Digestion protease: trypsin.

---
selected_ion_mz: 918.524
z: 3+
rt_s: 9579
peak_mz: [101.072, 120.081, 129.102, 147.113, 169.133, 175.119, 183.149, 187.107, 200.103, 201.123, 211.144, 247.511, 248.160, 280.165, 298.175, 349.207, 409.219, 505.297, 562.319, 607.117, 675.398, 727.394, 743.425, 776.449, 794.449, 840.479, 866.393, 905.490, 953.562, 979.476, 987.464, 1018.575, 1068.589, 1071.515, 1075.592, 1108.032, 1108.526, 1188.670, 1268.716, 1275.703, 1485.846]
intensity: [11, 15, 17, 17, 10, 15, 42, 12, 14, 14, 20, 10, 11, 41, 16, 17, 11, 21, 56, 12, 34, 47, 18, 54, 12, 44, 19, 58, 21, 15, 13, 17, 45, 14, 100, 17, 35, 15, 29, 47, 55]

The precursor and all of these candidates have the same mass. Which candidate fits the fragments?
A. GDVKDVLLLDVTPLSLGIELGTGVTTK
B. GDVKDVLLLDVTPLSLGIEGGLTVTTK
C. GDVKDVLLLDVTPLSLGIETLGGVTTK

C, GDVKDVLLLDVTPLSLGIETLGGVTTK.

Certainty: secure, 99%
Peak annotations: 129.102 (y_1-H2O); 147.113 (y_1); 183.149 (internal-PL-CO); 201.123 (internal-VT); 211.144 (internal-PL); 248.160 (y_2); 280.165 (internal-VTP-H2O); 298.175 (internal-VTP); 349.207 (y_3); 505.297 (y_5); 562.319 (y_6); 675.398 (y_7); 727.394 (b_7); 743.425 (y_15²⁺); 776.449 (y_8); 840.479 (b_8); 905.490 (y_9); 953.562 (b_9); 1018.575 (y_10); 1068.589 (b_10); 1075.592 (y_11); 1188.670 (y_12); 1268.716 (b_12); 1275.703 (y_13); 1485.846 (y_15)